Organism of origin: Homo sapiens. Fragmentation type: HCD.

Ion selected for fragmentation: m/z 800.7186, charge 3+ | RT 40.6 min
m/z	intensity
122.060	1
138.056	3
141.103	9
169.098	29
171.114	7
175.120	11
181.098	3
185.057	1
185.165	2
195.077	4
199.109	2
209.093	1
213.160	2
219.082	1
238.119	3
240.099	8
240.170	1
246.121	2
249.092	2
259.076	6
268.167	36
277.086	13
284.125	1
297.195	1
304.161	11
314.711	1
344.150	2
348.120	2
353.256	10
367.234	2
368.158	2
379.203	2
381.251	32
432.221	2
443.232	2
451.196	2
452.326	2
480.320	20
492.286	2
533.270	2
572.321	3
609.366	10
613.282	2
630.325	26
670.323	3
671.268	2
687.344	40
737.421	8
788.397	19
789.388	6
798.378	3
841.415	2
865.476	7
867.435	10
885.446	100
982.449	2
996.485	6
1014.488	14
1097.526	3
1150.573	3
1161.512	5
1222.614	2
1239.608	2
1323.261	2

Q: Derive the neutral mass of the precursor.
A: First m/z − 1.00728, then × 3: 2399.134 Da.

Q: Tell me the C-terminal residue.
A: Arginine, R.

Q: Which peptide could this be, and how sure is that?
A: PAVLVEQQTDSAM[Oxidation]EPTGPTQER
Assignment confidence: 99%
Other candidates: none in contention

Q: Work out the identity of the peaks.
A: 141.103 (a2) | 169.098 (b2) | 171.114 (internal-AV) | 175.120 (y1) | 181.098 (internal-PT-18) | 185.165 (internal-VL-28) | 199.109 (internal-PT) | 213.160 (internal-VL) | 219.082 (internal-AM[Oxidation]) | 240.170 (a3) | 249.092 (internal-M[Oxidation]E-28) | 259.076 (internal-M[Oxidation]E-18) | 268.167 (b3) | 277.086 (internal-M[Oxidation]E) | 304.161 (y2) | 353.256 (a4) | 381.251 (b4) | 432.221 (y3) | 452.326 (a5) | 480.320 (b5) | 533.270 (y4) | 609.366 (b6) | 630.325 (y5) | 670.323 (y6-17) | 687.344 (y6) | 737.421 (b7) | 788.397 (y7) | 865.476 (b8) | 867.435 (y8-18) | 885.446 (y8) | 996.485 (y9-18) | 1014.488 (y9) | 1097.526 (y10-64) | 1150.573 (b11-18)

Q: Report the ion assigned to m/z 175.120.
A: The ion y1 accounts for m/z 175.120: the last residue (R), charge 1+.

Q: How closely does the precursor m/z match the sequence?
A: Error +2.7 ppm vs. calculated m/z 800.7164.

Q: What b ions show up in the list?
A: b2, b3, b4, b5, b6, b7 and b8.

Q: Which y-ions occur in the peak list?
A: y1, y2, y3, y4, y5, y6, y7, y8 and y9.